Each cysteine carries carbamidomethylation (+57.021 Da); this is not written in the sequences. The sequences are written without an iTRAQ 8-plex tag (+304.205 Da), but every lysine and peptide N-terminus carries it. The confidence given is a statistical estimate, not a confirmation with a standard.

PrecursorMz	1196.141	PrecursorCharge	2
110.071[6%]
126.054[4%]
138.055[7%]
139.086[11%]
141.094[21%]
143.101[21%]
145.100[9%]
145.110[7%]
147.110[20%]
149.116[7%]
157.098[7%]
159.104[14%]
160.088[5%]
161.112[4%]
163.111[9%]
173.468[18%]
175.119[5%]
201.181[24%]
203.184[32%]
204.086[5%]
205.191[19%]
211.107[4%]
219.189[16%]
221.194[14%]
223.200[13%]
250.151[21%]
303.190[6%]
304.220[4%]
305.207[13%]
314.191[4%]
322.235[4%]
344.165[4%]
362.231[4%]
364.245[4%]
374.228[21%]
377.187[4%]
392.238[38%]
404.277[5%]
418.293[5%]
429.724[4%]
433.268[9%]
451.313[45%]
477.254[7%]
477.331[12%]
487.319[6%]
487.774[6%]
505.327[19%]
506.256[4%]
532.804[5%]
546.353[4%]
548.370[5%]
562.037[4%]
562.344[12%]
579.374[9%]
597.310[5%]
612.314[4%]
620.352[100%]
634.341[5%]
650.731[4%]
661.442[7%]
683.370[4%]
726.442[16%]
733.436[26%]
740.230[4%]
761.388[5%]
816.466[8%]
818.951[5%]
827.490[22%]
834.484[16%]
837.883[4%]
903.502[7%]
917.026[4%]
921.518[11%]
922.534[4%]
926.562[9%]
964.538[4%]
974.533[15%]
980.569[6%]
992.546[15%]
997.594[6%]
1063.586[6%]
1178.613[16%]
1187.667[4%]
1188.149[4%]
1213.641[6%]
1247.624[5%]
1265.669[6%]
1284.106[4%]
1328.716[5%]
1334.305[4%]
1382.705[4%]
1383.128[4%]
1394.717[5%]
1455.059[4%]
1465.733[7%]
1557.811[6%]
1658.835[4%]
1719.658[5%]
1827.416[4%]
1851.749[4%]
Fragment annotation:
mz,ion
451.31,y1 +K
579.37,y2 +Q
726.44,y3 +F
827.49,y4 +T
926.56,y5 +V
997.59,y6 +A
1328.72,y9 +DSE
1557.81,y12 +SAA
1658.84,y13 +T
392.24,b1 +S
505.33,b2 +I
620.35,b3 +D
733.44,b4 +I
834.48,b5 +T
921.52,b6 +S
992.55,b7 +A
1063.59,b8 +A
1178.61,b9 +D
1265.67,b10 +S
1394.72,b11 +E
1465.73,b12 +A
562.34,y2-NH3
980.57,y6-NH3
1382.71,y10-NH3
487.32,b2-H2O
816.47,b5-H2O
903.50,b6-H2O
974.53,b7-H2O
1247.62,b10-H2O
364.25,a1
477.33,a2
Peptide: SIDITSAADSEAVTFQK (confident)
PTMs: only the fixed ones; Formula: C90[13C]14H171N25[15N]2O36; Calculated mass: 2390.2790 Da; Neutral mass: 2390.267 Da; Order not fixed by the main ion series: none

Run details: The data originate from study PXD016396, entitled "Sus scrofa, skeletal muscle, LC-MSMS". The origin of the sample is Sus scrofa domesticus. Sample details: run type: fraction series; strain: Duroc x Landrace x Large White crossbred; material: longissimus dorsi skeletal muscle; multiplexed diets: control (1.31% lysine), lysine deficiency (0.83% lysine), lysine rescue, pooled reference; fraction: 12. The digesting enzyme was trypsin. Spectra were acquired by HCD fragmentation; the instrument was Orbitrap Fusion.